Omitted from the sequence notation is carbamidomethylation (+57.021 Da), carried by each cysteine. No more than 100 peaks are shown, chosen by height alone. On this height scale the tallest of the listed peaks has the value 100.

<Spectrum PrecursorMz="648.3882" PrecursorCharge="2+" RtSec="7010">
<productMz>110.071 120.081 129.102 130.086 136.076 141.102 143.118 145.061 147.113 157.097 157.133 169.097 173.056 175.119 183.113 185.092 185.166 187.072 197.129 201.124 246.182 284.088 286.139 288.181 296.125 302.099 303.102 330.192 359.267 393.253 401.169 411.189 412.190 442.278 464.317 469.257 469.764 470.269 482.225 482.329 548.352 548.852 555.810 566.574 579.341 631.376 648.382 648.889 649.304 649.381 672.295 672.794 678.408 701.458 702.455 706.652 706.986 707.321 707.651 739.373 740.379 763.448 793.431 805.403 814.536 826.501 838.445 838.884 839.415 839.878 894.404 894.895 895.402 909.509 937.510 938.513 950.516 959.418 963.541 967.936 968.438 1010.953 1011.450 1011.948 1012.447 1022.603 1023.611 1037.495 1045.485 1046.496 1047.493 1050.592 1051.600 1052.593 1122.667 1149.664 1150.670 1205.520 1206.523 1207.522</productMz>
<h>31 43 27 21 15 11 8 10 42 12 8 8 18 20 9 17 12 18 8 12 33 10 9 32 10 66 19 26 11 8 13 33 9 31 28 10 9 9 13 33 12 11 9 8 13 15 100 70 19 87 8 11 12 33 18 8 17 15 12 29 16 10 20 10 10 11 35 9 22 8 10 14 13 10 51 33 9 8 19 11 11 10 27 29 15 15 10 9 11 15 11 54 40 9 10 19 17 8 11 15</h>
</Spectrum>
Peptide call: AELRPGDVVLVK (near certain)
Molecular formula: C58H102N16O17
Error: +0.7 ppm
Bonds covered: 7 of 11
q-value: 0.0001
Organism: Mycobacterium tuberculosis
Precursor neutral mass: 1294.762 Da
Stretches of unproven order: A1-E2, L3-R4, P5-D7
Fragment assignments:
- 147.113: y1 +K
- 246.182: y2 +V
- 359.267: y3 +L
- 826.501: y8
- 548.352: y10^2 +LR
- 470.269: b4
- 739.373: b7 +PGD
- 838.445: b8 +V
- 937.510: b9 +V
- 469.257: b9^2
- 1050.592: b10 +L
- 1149.664: b11 +V
- 129.102: y1-H2O
- 130.086: y1-NH3
- 442.278: a4
- 1022.603: a10
- 548.852: y10^2 isotope
- 740.379: b7 isotope
- 938.513: b9 isotope
- 1023.611: a10 isotope
- 1051.600: b10 isotope
- 1150.670: b11 isotope
Further peaks fit a co-eluting peptide: DGEVAPSEQGYLHCGPCGSGHFVK (4+), giving b2 173.056, b3 302.099, y3 393.253, b4 401.169, y10 1045.485, y11 1205.520

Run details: Taxonomy: Mycobacterium tuberculosis H37Rv. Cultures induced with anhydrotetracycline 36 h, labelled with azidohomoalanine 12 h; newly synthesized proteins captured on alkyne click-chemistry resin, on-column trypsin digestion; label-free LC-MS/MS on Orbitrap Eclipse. The proteins underwent trypsin digestion. Acquisition instrument: Orbitrap Eclipse.